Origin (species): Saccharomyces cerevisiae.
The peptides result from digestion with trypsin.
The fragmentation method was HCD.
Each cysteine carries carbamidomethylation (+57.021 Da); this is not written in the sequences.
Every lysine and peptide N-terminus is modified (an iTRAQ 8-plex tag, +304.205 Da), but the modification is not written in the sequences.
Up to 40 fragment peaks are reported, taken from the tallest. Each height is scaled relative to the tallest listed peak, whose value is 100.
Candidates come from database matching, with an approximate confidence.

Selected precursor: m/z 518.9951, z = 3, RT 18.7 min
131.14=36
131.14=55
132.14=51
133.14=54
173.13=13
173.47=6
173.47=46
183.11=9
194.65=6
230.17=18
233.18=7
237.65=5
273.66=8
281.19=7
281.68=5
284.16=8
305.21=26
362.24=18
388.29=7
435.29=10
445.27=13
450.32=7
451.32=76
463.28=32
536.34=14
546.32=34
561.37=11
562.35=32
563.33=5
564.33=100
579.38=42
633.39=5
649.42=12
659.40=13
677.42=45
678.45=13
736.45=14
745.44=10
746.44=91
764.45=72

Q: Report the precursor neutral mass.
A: The calculation (m/z − 1.00728) × 3 returns 1553.963 Da.

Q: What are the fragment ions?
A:
564.33: b3+
746.44: b5-H2O+
451.32: y1+
764.45: b5+
677.42: b4+
579.38: y2+
546.32: b3-H2O+
463.28: b2+
562.35: y2-NH3+
305.21: cleaved tag
362.24: b1+
736.45: a5+
536.34: a3+
445.27: b2-H2O+
678.45: y3+
659.40: b4-H2O+
649.42: a4+
561.37: y2-H2O+
435.29: a2+
281.68: y2-NH3++

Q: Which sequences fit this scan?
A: GTTLSLVQK
Chance of being right: 0.99
Other candidates: nothing close

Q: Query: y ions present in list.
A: y1, y2 and y3.